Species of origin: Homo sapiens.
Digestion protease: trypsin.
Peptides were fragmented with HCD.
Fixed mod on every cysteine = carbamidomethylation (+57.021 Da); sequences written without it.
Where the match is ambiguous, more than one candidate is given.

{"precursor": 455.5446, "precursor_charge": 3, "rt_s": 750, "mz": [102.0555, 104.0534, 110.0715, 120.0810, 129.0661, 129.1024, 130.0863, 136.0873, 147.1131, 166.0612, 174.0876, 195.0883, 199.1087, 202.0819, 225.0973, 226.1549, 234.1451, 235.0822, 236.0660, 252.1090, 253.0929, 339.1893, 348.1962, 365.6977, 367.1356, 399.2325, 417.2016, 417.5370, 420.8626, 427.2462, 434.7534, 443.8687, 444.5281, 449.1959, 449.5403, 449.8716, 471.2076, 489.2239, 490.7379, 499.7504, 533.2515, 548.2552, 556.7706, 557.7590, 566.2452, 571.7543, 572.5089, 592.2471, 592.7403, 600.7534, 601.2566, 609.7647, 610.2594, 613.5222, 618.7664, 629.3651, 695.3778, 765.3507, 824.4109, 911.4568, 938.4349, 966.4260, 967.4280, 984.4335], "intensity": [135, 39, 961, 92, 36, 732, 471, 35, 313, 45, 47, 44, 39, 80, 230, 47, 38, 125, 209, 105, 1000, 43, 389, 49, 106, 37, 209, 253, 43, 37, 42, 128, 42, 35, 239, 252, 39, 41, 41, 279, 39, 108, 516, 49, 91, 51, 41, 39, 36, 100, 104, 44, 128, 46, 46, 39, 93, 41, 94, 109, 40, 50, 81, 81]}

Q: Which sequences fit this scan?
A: {"DHNSSEARFSSK": 0.99}

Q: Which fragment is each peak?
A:
mz,ion
253.0929,b(2)
110.0715,imm(H)
129.1024,y(1)-H2O
556.7706,y(10)^2+
130.0863,y(1)-NH3
348.1962,y(6)^2+
147.1131,y(1)
499.7504,y(9)^2+
417.5370,y(11)^3+ M+1
449.8716,parent-NH3^3+
449.5403,parent-H2O^3+
225.0973,a(2)
417.2016,y(11)^3+
102.0555,imm(E)
235.0822,b(2)-H2O
911.4568,y(8)
548.2552,y(10)-NH3^2+
367.1356,b(3)
252.1090,HN internal
601.2566,b(11)-NH3^2+
600.7534,b(11)-H2O^2+
695.3778,y(6)
120.0810,imm(F)
566.2452,b(10)^2+
202.0819,NS internal
174.0876,NS-CO internal
609.7647,b(11)^2+
339.1893,y(6)-H2O^2+
490.7379,y(9)-H2O^2+
234.1451,y(2)
449.1959,b(8)^2+